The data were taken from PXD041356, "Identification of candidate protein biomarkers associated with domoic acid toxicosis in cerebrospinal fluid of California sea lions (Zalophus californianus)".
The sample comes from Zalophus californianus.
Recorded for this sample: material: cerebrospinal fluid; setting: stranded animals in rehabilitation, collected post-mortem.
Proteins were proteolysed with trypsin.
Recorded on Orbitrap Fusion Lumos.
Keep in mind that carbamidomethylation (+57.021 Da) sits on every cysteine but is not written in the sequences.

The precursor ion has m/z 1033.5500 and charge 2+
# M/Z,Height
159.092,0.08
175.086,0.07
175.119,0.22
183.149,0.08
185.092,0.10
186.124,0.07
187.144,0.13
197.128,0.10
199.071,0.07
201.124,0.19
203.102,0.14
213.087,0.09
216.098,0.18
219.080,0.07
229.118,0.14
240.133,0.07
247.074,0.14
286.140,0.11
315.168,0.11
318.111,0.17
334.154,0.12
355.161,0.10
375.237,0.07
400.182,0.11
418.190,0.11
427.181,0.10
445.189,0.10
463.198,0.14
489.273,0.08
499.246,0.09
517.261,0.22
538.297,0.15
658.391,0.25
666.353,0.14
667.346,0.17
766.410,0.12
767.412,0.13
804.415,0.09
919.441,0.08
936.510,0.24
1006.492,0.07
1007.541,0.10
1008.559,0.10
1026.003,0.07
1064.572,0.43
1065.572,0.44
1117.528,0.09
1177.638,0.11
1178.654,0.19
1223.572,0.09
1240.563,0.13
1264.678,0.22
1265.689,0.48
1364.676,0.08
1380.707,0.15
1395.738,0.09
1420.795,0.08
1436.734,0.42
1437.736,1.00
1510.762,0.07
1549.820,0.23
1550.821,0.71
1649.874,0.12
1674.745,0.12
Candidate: TTTNVLGDSLGAGIVEYLSR (very high, 99%)
Mods: none
Molecular formula: C89H148N24O32
Bond coverage: 13 of 19
Protein: Amino acid transporter (SLC1A3, A0A6J2E3W9)
Protein positions: 480-499
Protein's organism: Zalophus californianus
Fragment ions: y1 = 175.119, b2-H2O = 185.092, b2 = 203.102, b3-H2O = 286.140, internal-TNV = 315.168, y3 = 375.237, b4-H2O = 400.182, b4 = 418.190, b5-H2O = 499.246, b5 = 517.261, y4 = 538.297, y5 = 667.346, y6 = 766.410, y8 = 936.510, y9 = 1007.541, y10 = 1064.572, y10 M+1 = 1065.572, y12 = 1264.678, y14 = 1436.734, b16-H2O = 1510.762, y15 = 1549.820